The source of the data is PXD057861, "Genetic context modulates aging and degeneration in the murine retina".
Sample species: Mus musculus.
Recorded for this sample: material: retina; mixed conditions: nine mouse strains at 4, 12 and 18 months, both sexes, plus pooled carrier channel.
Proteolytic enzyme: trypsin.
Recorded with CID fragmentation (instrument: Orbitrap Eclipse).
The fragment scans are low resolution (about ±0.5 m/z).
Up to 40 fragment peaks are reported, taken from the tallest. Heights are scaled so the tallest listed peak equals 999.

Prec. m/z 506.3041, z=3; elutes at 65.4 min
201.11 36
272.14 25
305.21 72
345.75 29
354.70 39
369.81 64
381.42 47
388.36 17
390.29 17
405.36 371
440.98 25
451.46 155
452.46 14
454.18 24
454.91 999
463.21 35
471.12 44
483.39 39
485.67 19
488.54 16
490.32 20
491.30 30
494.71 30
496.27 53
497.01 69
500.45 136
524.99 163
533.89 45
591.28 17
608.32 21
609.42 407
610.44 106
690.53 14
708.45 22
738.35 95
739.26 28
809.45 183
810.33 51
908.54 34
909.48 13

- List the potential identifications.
  (tmtpro)-TGFQAVTGK(tmtpro)
Chance of being right: 99%
Alternatives: n/a

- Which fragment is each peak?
  - 305.21: y3 2+
- 345.75: y4-H2O 2+
- 354.70: y4 2+
- 369.81: b4 2+
- 405.36: b5 2+
- 451.46: y1
- 452.46: y1 isotope
- 463.21: b2
- 490.32: y2-H2O
- 491.30: y2-NH3
- 496.27: b7-H2O 2+
- 500.45: precursor-H2O 3+
- 524.99: b8-H2O 2+
- 533.89: b8 2+
- 609.42: y3
- 708.45: y4
- 738.35: b4
- 739.26: b4 isotope
- 809.45: b5
- 810.33: b5 isotope
- 908.54: b6
- 909.48: b6 isotope